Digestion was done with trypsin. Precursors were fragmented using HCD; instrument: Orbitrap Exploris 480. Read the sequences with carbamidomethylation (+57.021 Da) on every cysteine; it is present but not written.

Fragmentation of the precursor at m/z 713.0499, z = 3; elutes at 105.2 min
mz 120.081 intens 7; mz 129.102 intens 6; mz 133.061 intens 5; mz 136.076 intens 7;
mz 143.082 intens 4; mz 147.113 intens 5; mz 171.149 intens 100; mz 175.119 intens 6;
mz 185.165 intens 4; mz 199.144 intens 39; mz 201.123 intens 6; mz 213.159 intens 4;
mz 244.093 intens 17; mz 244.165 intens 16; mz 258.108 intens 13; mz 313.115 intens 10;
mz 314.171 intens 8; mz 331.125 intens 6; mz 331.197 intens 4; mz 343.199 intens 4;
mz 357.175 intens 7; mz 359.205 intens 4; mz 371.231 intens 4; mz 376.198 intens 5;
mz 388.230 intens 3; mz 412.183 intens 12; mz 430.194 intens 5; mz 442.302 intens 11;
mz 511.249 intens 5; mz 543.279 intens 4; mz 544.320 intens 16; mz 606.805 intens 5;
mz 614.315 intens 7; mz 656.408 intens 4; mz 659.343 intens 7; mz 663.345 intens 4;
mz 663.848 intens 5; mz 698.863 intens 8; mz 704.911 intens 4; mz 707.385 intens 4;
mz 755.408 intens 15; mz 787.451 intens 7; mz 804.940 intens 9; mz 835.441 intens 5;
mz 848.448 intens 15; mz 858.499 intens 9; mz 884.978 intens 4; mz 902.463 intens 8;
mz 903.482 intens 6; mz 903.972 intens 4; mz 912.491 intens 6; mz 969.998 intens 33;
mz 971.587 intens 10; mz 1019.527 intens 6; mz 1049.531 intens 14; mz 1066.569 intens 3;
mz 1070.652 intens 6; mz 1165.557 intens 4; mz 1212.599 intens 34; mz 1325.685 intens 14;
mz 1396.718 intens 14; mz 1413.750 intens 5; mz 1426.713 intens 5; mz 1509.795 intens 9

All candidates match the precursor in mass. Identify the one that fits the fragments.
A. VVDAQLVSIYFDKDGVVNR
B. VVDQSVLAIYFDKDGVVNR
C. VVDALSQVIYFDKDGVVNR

Answer: B
Matched b and y ions per candidate: 16 for A, 22 for B and 16 for C.

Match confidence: confident
Peak annotations: 175.12 y1, 388.23 y3, 544.32 y5, 659.34 y6, 787.45 y7, 902.46 y8, 1049.53 y9, 1212.60 y10, 606.81 y10 2+, 1325.69 y11, 663.35 y11 2+, 1396.72 y12, 698.86 y12 2+, 1509.80 y13, 755.41 y13 2+, 804.94 y14 2+, 848.45 y15 2+, 912.49 y16 2+, 970.00 y17 2+, 1019.53 y18 2+, 199.14 b2, 314.17 b3, 903.48 y16-H2O 2+, 903.97 y16-NH3 2+, 511.25 b5-H2O, 171.15 a2, 185.17 internal VL-CO, 213.16 internal VL, 313.12 internal DQS-H2O, 331.13 internal DQS, 371.23 internal SVLA, 430.19 internal VDQS, 120.08 Imm-F, 136.08 Imm-Y, 663.85 y11 2+ isotope
Probable second peptide in the scan: QDIVITTALIPSR/2 at m/z 713.92, with 244.09 b2, 357.18 b3, 359.21 y3, 656.41 y6, 858.50 y8, 971.59 y9, 1070.65 y10